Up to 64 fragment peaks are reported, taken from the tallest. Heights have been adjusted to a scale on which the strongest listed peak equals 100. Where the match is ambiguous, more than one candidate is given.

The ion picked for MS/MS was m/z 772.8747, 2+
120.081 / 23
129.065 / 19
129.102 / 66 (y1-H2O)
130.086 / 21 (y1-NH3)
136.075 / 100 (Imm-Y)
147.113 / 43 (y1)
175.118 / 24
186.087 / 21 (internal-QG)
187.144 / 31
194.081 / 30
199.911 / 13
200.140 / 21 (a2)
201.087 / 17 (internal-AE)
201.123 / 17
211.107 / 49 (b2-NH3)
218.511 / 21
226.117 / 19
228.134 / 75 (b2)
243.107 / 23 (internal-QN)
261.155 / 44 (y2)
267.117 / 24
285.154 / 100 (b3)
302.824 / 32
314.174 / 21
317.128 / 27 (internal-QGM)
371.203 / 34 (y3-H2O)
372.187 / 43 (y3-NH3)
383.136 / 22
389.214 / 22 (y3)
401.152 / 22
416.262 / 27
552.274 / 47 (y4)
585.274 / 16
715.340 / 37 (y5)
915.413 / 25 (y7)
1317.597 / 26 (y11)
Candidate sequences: {"VQGMTLAEYYQNK": "99%"}
Mods: none; Chemical formula: C68H105N17O22S; Theoretical neutral mass: 1543.7341 Da; Mass error: +0.5 ppm; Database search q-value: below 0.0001; From protein: Lipopolysaccharide core biosynthesis protein (PMI3171, B4F127); Measured neutral mass: 1543.735 Da; Order not fixed by the main ion series: V1-Q2, M4-L6, A7-E8

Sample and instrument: The study covers Candida albicans and Proteus mirabilis HI4320. Sample conditions: strain: HI4320; medium: KBM cell culture medium; treatment: none (unconditioned medium); time: 5 h. Digestion enzyme: trypsin. Mass spectrometer used: Q Exactive HF.